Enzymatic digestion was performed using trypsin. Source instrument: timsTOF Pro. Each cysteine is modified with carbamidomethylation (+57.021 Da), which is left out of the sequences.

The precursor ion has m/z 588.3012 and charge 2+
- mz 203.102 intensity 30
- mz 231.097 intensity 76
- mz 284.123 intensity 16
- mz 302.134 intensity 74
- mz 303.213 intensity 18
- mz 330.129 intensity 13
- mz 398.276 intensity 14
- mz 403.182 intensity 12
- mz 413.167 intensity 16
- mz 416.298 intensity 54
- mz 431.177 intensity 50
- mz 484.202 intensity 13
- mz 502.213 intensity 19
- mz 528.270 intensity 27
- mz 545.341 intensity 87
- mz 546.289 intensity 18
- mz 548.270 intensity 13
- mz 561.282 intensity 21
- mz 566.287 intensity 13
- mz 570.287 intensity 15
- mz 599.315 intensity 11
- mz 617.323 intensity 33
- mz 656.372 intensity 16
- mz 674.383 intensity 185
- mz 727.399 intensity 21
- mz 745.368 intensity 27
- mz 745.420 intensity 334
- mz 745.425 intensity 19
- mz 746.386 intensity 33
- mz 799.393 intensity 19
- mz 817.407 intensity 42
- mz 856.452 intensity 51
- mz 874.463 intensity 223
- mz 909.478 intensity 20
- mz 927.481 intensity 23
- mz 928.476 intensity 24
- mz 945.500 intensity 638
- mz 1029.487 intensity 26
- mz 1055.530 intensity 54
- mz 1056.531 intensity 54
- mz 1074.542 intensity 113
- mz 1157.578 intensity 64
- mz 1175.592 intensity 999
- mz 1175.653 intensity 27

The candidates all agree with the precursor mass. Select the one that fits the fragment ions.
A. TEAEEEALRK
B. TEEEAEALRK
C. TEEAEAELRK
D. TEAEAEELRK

D
Matched b and y ions per candidate: 10 for A, 6 for B, 9 for C and 13 for D.

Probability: 0.99
What each peak is: 203.102 is a2, 231.097 is b2, 284.123 is b3-H2O, 302.134 is b3, 303.213 is y2, 330.129 is EAE internal, 403.182 is a4, 413.167 is b4-H2O, 416.298 is y3, 431.177 is b4, 484.202 is b5-H2O, 502.213 is b5, 545.341 is y4, 656.372 is y5-H2O, 674.383 is y5, 745.420 is y6, 856.452 is y7-H2O, 874.463 is y7, 927.481 is y8-H2O, 928.476 is y8-NH3, 945.500 is y8, 1029.487 is b9, 1056.531 is y9-H2O, 1074.542 is y9, 1175.592 is parent